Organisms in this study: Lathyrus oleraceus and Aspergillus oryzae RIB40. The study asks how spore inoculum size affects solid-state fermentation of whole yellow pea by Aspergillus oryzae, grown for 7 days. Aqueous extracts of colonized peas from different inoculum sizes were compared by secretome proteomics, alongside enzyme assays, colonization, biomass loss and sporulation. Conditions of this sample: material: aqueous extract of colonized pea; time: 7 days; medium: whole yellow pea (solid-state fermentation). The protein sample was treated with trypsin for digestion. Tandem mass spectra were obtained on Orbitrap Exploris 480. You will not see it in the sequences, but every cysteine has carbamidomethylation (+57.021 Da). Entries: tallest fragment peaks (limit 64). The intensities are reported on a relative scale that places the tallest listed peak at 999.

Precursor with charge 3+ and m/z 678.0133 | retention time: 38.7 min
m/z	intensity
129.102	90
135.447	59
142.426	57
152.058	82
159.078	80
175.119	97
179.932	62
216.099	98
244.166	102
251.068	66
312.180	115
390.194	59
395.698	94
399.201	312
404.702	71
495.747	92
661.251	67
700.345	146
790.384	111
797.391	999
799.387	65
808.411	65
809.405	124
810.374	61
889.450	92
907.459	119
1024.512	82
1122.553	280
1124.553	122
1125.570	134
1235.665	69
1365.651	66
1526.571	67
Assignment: HVNIDQTVTGGIPGTTEHR, probability 0.90
Chemical formula: C85H138N28O30
Bond coverage: 8 of 18
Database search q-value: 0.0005
From protein: DNA, SC009 (AO090009000315, Q2UUH2)
Position in protein: 31-49
Taxon: Aspergillus oryzae
Cleavage: one end was not made by the enzyme
Ions assigned:
129.102	90	?
135.447	59	?
142.426	57	?
152.058	82	?
159.078	80	int(TG)
175.119	97	y1
179.932	62	?
216.099	98	int(TGG)
244.166	102	?
251.068	66	?
312.180	115	y2
390.194	59	y7-H2O²⁺
395.698	94	b7-H2O²⁺
399.201	312	y7²⁺
404.702	71	b7²⁺
495.747	92	b9-H2O²⁺
661.251	67	?
700.345	146	y6
790.384	111	b7-H2O
797.391	999	y7
799.387	65	?
808.411	65	b7
809.405	124	?
810.374	61	?
889.450	92	b8-H2O
907.459	119	b8
1024.512	82	y10
1122.553	280	b11
1124.553	122	?
1125.570	134	y11
1235.665	69	?
1365.651	66	?
1526.571	67	?